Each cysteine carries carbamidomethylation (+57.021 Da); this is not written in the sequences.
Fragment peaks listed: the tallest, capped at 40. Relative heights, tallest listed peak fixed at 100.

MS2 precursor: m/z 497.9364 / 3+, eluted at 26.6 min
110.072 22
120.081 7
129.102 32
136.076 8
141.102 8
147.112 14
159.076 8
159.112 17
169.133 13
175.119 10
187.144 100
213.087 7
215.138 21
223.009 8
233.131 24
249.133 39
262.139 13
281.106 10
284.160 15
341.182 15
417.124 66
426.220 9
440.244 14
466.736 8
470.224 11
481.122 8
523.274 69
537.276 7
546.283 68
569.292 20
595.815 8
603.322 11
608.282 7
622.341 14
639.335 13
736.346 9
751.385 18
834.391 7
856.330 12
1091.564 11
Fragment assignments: y1 (175.119), y4 (426.220), y5 (523.274), y5^2+ (262.139), y6 (622.341), y7 (751.385), y8^2+ (440.244), y10 (1091.564), y10^2+ (546.283), y11^2+ (595.815), y12^2+ (639.335), b2 (215.138), y10-18^2+ (537.276), b3-18 (284.160), a2 (187.144), PD internal (213.087), PDK internal (341.182), PDKE internal (470.224), PDKEV internal (569.292), H immonium (110.072)
Possible peptides: {"TLSVPDKEVPGHGR": "99%"}
PTMs: none | Calculated mass: 1490.7841 Da | Mass error: +2.2 ppm | Share of listed intensity explained: 60% | Bonds covered: 9 of 13 | Protein: Holliday junction recognition protein (HJURP, Q8NCD3) | Position in protein: 561-574 | Organism: Homo sapiens | Observed mass: 1490.787 Da | Order not shown by the fragments: T1-L2, P5-D6, G11-G13

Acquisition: Taxonomy: Homo sapiens. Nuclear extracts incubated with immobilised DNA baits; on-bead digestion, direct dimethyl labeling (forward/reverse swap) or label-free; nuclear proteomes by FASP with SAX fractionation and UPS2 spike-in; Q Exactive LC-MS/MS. Recorded for this sample: method: label-free. The digesting enzyme was trypsin. Which fragmentation method? HCD.